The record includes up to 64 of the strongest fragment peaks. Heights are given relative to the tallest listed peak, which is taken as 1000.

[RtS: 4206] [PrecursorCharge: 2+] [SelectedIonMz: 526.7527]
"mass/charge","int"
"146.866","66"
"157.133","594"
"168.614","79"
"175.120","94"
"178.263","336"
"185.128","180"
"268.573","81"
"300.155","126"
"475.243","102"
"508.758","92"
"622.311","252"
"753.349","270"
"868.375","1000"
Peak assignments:
mz,ion
868.38,y6
157.13,a2
753.35,y5
622.31,y4
185.13,b2
300.16,b3
475.24,y3
175.12,y1
Possible identities: {"ALDMFNWR": "99%"}
Molecular formula: C48H69N13O12S | Monoisotopic mass: 1051.4909 Da | Precursor mass error: -0.1 ppm | Matched intensity: 80% | Cleavages seen: 5 of 7 | From protein: Intraflagellar transport protein 140 homolog (Ift140, E9PY46) | Organism: Mus musculus | Precursor neutral mass: 1051.491 Da | Residues the ladder does not order: A1-L2, N6-W7

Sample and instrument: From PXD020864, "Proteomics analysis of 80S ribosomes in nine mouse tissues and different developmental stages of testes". The biological source of the sample is Mus musculus. Conditions of this sample: material: testis; time: adult; extract: 80S ribosome (monosome) proteins. Digestion: trypsin. Recorded with HCD fragmentation (instrument: Orbitrap Fusion Lumos).